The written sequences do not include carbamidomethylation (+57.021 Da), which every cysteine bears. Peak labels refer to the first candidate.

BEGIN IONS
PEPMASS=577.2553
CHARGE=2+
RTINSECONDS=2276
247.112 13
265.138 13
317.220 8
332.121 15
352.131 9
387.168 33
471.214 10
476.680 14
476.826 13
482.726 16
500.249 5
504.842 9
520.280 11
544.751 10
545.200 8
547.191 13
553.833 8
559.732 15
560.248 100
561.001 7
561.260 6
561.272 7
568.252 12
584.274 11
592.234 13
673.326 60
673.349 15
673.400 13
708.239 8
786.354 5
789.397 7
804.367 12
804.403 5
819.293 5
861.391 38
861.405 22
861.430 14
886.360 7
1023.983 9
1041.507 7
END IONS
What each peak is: 317.220 (y3), 560.248 (y4), 673.326 (y5), 804.367 (y6), 861.391 (y7), 332.121 (b3-H2O), 819.293 (b6-H2O), 568.252 (prec-H2O++), 352.131 (int YGM)
Best match: EYGMIY[+79.9663]LGK
ID confidence: 99%
Modifications: phosphorylation on Y6; Chemical formula: C50H77N10O17PS; Calculated monoisotopic mass: 1152.4926 Da; Error: +2.9 ppm; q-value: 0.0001; Protein: Staphylococcal nuclease domain-containing protein 1 (SND1, Q7KZF4); Residues: 108-116

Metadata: Taxonomy: Homo sapiens. The sample: strain: HEK293T; material: cell lysate; extract: TiO2 phosphopeptide enrichment. The sample was digested using trypsin.